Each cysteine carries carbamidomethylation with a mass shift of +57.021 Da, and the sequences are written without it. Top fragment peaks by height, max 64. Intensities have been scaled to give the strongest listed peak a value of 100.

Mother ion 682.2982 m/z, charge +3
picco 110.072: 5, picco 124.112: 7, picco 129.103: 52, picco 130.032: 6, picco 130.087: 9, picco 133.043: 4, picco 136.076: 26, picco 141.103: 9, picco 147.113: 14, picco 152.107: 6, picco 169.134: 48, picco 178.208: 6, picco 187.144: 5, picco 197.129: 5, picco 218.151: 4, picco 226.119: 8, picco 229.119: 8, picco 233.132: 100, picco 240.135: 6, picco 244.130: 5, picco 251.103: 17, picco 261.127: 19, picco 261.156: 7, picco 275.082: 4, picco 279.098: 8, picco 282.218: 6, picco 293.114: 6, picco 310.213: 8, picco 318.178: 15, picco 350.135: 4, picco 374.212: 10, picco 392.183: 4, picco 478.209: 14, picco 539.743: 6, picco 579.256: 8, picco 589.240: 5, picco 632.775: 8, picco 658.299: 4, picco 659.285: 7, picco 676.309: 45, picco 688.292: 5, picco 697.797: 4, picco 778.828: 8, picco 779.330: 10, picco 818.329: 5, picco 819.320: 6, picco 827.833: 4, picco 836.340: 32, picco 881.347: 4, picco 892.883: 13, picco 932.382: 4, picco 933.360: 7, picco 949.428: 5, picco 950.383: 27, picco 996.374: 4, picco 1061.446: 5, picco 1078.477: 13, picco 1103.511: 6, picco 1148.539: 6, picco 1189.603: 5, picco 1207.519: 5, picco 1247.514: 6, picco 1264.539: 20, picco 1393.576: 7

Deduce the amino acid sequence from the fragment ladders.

Precursor: m/z 682.2982; charge: 3+; neutral mass: 2043.873 Da.

From a start of water plus a proton (19.018), the y ions read from the C-terminal end:
y1 147.113: +128.095 = K
y2 261.156: +114.043 = N
y3 318.178: +57.022 = G
y4 478.209: +160.031 = C(+57.02)
y5 579.256: +101.047 = T
y6 676.309: +97.053 = P
y7 836.340: +160.031 = C(+57.02)
y8 950.383: +114.043 = N
y9 1078.477: +128.094 = K
y10 1207.519: +129.042 = E
y11 1264.539: +57.020 = G
y12 1393.576: +129.037 = E
MH+ - last y ion: 651.30 = a gap, left open

b-ion ladder, read starting at the N-terminus, from a single proton (1.007):
b2 261.127: +260.120 = tentatively L/I + M(+15.99), or P + Y, order unknown
b3 374.212: +113.085 = L/I

b 374.212 plus y 1393.576 differs from the neutral mass plus two protons by 278.10 = tentatively D + Y, or F + M, order unknown

Combined: <gap 260.120>L<gap 278.10>EGEKNCPTCGNK. These steps give only the mass of each gap. I and L are not distinguished.

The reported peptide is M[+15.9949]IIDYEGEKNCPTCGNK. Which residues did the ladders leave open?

260.120: M[+15.9949]I, 260.119 by calculation
278.10: DY, 278.090 by calculation
Its calculated mass is 2043.870 Da, and the precursor gives 2043.873.

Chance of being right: 0.99
Labelled peaks: 233.132 = a2, 129.103 = y1-H2O, 676.309 = y6, 836.340 = y7, 950.383 = y8, 136.076 = immonium Y, 1264.539 = y11, 261.127 = b2, 251.103 = internal DY-CO, 318.178 = y3, 478.209 = y4, 147.113 = y1, 1078.477 = y9, 779.330 = y13(2+) 13C, 374.212 = b3, 130.087 = y1-NH3, 778.828 = y13(2+), 632.775 = y11(2+), 279.098 = internal DY, 229.119 = internal ID, 579.256 = y5, 310.213 = b3-CH4SO, 659.285 = y6-NH3, 261.156 = y2, 933.360 = y8-NH3, 1393.576 = y12, 293.114 = internal YE, 819.320 = y7-NH3, 1247.514 = y11-NH3, 539.743 = y9(2+), 818.329 = y7-H2O, 688.292 = y12-H2O(2+), 244.130 = y2-NH3, 197.129 = b2-CH4SO, 1207.519 = y10, 1061.446 = y9-NH3, 949.428 = y16(2+), 658.299 = y6-H2O, 827.833 = y14-NH3(2+), 133.043 = immonium C(cam), 392.183 = internal IDY, 350.135 = internal YEG, 275.082 = internal NC